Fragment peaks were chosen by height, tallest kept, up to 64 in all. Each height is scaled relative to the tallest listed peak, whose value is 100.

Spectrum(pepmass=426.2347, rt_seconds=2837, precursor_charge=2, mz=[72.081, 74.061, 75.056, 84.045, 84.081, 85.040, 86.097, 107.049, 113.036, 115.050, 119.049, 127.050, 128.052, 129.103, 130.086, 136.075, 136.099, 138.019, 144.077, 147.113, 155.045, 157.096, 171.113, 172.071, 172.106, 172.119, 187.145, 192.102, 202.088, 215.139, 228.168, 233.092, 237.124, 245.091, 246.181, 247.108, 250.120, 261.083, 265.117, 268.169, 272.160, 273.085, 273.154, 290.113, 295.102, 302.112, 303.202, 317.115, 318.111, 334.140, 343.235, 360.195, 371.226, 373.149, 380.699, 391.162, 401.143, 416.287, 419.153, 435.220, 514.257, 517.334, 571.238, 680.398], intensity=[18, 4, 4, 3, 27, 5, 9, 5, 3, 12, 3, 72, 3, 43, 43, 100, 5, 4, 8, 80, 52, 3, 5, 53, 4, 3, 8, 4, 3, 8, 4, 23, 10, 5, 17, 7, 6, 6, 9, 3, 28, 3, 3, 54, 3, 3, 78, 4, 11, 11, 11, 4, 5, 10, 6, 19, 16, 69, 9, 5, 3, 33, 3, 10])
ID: GNYTLGVK, 99%
Theoretical neutral mass: 850.4549 Da
Explained intensity: 69%
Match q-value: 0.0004
Precursor neutral mass: 850.455 Da
Residues whose order the peaks leave open: G1-N2
Peaks accounted for: 136.075: Y immonium, 147.113: y(1), 303.202: y(3), 416.287: y(4), 172.071: b(2), 155.045: b(2)-NH3, 130.086: y(1)-NH3, 129.103: y(1)-H2O, 517.334: y(5), 272.160: int TLG, 84.081: K-NH3 immonium, 72.081: V immonium, 246.181: y(2), 318.111: b(3)-NH3, 237.124: int YT-CO, 680.398: y(6), 86.097: L/I immonium, 419.153: b(4)-NH3, 265.117: int YT, 187.145: int TL-CO, 144.077: a(2), 215.139: int TL, 247.108: int YT-H2O, 171.113: int LG, 435.220: int YTLG, 371.226: int TLGV, 74.061: T immonium, 157.096: int GV

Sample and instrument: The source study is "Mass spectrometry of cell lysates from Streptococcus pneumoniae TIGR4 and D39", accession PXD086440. Species listed for the study: Streptococcus pneumoniae TIGR4 and Streptococcus pneumoniae D39. Digestion was done with trypsin. Mass spectrometer Q Exactive HF, fragmentation HCD.